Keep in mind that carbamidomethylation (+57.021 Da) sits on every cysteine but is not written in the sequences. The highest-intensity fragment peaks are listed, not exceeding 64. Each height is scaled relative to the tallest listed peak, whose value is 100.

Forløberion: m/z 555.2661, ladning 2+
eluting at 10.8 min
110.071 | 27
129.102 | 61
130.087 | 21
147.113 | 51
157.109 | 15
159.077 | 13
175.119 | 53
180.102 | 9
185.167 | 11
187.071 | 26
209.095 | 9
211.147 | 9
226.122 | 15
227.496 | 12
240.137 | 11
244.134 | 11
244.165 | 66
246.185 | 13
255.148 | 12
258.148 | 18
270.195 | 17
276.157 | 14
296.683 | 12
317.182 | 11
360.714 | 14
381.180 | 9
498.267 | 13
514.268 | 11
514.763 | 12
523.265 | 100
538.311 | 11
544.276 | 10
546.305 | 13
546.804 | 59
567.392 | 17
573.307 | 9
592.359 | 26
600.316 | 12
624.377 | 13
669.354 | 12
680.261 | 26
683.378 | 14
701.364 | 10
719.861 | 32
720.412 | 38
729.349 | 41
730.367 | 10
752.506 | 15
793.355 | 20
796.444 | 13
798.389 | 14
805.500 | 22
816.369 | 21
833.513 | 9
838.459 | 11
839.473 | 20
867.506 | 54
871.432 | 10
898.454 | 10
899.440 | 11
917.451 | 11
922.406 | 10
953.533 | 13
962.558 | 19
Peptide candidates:
1. RQDSLESM(ox)K [0.90]
Mods: oxidation on M8
Theoretical neutral mass: 1108.5183 Da
Mass error: -0.6 ppm
Backbone bonds with an ion: 4 of 8
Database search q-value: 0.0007
Organism: Bos taurus
Measured neutral mass: 1108.518 Da
Peaks accounted for: 129.10 is y1-H2O+, 130.09 is y1-NH3+, 147.11 is y1+, 317.18 is y3-CH4SO+, 381.18 is y3+, 523.27 is p-CH4SO++, 600.32 is b5+, 729.35 is b6+, 798.39 is b7-H2O+, 816.37 is b7+

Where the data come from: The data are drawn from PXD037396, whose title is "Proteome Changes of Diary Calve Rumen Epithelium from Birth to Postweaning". Sample: Bos taurus. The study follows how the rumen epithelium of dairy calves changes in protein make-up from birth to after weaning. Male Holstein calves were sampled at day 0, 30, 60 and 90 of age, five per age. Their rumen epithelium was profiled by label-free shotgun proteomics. The protein sample was treated with trypsin for digestion. Instrument: Q Exactive HF, HCD.